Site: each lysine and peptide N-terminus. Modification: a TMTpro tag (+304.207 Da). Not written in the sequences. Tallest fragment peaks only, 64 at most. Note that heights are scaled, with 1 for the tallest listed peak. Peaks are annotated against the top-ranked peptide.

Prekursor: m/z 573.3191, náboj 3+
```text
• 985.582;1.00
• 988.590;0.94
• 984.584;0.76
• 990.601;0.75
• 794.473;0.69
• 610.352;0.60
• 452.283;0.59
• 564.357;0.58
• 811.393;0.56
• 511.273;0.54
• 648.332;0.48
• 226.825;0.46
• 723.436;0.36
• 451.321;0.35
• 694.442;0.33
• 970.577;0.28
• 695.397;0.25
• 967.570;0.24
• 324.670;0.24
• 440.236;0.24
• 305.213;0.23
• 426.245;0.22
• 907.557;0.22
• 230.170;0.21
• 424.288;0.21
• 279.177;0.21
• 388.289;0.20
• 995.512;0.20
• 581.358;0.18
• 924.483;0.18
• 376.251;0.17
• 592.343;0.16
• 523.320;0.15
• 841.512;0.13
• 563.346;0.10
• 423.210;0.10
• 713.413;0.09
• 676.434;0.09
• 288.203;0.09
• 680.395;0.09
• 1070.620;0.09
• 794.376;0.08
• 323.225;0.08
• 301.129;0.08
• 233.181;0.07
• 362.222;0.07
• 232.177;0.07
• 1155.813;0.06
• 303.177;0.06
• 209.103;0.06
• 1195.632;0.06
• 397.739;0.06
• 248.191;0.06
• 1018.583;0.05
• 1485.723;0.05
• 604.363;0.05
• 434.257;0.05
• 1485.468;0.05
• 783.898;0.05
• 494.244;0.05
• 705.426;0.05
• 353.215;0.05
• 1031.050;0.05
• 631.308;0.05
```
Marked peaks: 303.177 = y2, 440.236 = y3, 511.273 = y4, 648.332 = y5, 324.670 = y5++, 811.393 = y6, 924.483 = y7, 995.512 = y8, 1195.632 = y10, 376.251 = b1, 523.320 = b2, 610.352 = b3, 723.436 = b4, 794.473 = b5, 907.557 = b6, 1070.620 = b7, 423.210 = y3-NH3, 494.244 = y4-NH3, 631.308 = y5-NH3, 794.376 = y6-NH3, 592.343 = b3-H2O, 705.426 = b4-H2O, 305.213 = whole tag
Candidate sequences: {"AFSLAIYHAHQR": "99%"}
PTMs: only the fixed ones | Calculated monoisotopic mass: 1716.9385 Da | Precursor error: -1.7 ppm | Share of listed intensity explained: 37% | Bonds covered: 10 of 11 | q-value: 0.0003 | Precursor neutral mass: 1716.935 Da | Order not shown by the fragments: Q11-R12

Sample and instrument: The digest was prepared with trypsin. Spectra from Orbitrap Fusion Lumos.